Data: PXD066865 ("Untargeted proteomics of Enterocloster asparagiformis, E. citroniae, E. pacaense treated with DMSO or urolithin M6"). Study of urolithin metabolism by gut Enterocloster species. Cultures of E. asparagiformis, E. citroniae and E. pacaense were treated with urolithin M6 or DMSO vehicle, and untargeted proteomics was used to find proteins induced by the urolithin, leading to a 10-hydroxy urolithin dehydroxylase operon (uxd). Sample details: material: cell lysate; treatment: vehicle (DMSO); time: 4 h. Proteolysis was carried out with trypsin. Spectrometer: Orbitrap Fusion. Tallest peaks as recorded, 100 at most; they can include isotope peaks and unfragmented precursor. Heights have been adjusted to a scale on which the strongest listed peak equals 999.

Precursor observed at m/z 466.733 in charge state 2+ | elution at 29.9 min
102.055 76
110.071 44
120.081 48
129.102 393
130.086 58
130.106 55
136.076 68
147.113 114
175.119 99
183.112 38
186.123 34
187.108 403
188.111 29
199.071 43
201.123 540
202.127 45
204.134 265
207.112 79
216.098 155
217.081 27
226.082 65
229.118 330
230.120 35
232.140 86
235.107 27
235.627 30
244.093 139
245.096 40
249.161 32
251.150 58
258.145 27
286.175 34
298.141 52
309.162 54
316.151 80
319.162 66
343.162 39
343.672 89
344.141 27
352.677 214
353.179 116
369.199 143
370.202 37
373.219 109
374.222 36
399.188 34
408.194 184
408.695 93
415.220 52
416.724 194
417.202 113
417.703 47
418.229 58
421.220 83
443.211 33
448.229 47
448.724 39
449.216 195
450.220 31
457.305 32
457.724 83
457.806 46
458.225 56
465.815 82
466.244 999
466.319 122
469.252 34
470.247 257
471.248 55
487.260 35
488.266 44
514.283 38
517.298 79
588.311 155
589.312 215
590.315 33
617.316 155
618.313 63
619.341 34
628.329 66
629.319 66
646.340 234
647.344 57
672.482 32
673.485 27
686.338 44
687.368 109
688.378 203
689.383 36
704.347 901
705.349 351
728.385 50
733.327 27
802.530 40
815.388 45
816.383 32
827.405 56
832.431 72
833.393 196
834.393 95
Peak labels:
102.055  immonium E
110.071  immonium H
120.081  immonium F
175.119  y(1)
199.071  int(ES-H2O)
201.123  a(2)
202.127  a(2) isotope
207.112  int(SF-CO)
217.081  int(ES)
229.118  b(2)
230.120  b(2) isotope
232.140  y(2)
235.107  int(SF)
235.627  y(4)^2
298.141  b(3)-H2O
309.162  y(5)^2
316.151  b(3)
343.672  y(6)-H2O^2
352.677  y(6)^2
353.179  y(6)^2 isotope
369.199  y(3)
370.202  y(3) isotope
408.194  y(7)-H2O^2
408.695  y(7)-H2O^2 isotope
417.202  y(7)^2
417.703  y(7)^2 isotope
457.724  precursor-H2O^2
458.225  precursor-H2O^2 isotope
470.247  y(4)
471.248  y(4) isotope
617.316  y(5)
618.313  y(5) isotope
686.338  y(6)-H2O
704.347  y(6)
705.349  y(6) isotope
833.393  y(7)
834.393  y(7) isotope
What it could be:
1) VESFTHGR, probability 0.99
PTMs: none | Monoisotopic mass: 931.4512 Da | Share of listed intensity explained: 45% | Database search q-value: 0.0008
Likely co-fragmented peptide: NEVTNPTR/2 at m/z 465.74, with b(2) 244.093, b(3) 343.162, y(3) 373.219, y(4) 487.260, y(5) 588.311